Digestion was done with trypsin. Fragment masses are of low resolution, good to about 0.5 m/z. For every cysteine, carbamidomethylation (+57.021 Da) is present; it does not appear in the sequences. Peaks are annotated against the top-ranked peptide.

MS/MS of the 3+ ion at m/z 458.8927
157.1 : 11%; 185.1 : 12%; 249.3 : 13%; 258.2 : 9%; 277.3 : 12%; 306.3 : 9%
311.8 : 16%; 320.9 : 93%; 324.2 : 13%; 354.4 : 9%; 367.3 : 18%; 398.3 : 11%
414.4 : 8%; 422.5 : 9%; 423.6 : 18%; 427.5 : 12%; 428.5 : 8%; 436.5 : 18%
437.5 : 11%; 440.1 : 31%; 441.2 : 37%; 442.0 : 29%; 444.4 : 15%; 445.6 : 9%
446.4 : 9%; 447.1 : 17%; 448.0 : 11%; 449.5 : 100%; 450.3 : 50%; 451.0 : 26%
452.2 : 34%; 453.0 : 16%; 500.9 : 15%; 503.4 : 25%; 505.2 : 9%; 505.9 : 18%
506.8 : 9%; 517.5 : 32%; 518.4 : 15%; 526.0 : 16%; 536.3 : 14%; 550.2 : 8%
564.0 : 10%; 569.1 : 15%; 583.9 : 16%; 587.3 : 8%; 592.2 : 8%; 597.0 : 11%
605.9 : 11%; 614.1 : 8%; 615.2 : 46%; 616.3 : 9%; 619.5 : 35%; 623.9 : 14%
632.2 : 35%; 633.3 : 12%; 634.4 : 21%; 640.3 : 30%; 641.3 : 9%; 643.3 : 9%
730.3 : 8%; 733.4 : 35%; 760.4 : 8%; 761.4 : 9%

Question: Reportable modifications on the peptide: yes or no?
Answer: None.

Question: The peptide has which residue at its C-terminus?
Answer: Lysine, i.e. K.

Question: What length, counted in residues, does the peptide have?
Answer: Residues: 11.

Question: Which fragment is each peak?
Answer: 324.2 (b3) | 452.2 (b4) | 500.9 (b8²⁺) | 503.4 (y4) | 550.2 (b9²⁺) | 583.9 (y9²⁺) | 615.2 (b5 or b10²⁺) | 619.5 (y10²⁺) | 632.2 (y5) | 633.3 (y5 M+1) | 760.4 (y6)

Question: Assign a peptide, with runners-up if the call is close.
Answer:
  HADQYKEQVEK - 0.99

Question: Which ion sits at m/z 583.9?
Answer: The signal at m/z 583.9 corresponds to y9²⁺, namely the last 9 residues (DQYKEQVEK), charge 2+.

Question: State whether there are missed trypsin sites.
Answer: Missed cleavage count: 1; located after K6.

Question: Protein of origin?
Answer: Myosin heavy chain, non-muscle (CGI_10008717, K1QXX7), residues 1628 to 1638 (other genes whose proteins hold it: 2).

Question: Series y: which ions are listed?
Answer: y4, y5, y6, y9 and y10.